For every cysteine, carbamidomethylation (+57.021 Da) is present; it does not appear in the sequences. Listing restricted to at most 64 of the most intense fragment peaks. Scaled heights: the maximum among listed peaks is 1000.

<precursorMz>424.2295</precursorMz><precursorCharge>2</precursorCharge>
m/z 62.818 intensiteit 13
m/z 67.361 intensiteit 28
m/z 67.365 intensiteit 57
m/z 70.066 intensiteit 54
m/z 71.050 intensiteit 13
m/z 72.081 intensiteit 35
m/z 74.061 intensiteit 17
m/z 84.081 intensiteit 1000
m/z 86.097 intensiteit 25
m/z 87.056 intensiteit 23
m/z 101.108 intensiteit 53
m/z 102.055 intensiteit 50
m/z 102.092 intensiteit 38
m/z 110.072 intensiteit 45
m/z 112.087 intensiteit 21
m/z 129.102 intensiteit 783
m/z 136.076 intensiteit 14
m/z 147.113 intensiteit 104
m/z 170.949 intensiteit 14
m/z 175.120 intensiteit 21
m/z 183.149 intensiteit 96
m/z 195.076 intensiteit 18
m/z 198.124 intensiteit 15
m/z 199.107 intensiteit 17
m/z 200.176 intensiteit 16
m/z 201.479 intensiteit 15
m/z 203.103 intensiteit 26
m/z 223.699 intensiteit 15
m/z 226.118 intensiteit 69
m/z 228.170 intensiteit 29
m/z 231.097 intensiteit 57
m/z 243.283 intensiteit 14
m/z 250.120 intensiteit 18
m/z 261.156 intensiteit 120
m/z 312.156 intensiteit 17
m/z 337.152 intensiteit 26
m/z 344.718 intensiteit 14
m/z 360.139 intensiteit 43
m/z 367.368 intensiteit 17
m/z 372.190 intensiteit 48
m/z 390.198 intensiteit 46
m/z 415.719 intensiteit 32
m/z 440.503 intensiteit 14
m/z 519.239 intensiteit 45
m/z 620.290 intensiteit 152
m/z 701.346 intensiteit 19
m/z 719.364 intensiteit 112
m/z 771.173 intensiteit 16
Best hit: KVTEENK
Estimated confidence: 0.99
Modified residues: none | Calculated monoisotopic mass: 846.4447 Da | Precursor error: -0.3 ppm | Matched intensity: 77% | Backbone bonds with an ion: 6 of 6 | Order not shown by the fragments: none
Peaks accounted for: 147.113 (y1 +K), 261.156 (y2 +N), 390.198 (y3 +E), 519.239 (y4 +E), 620.290 (y5 +T), 719.364 (y6 +V), 228.170 (b2 +KV), 701.346 (b6), 129.102 (y1-H2O), 372.190 (y3-H2O), 101.108 (a1), 200.176 (a2), 415.719 (precursor-NH3++), 360.139 (TEE internal), 72.081 (Imm-V), 74.061 (Imm-T), 84.081 (Imm-K-NH3), 87.056 (Imm-N), 102.055 (Imm-E)

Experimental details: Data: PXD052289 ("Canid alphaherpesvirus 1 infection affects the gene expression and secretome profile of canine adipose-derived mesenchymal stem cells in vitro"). Organism(s): Canis lupus familiaris. Experimental condition: material: secretome (conditioned medium) of adipose-derived mesenchymal stem cells; medium: DMEM low glucose. The digesting enzyme was trypsin. These spectra were measured on Q Exactive Plus.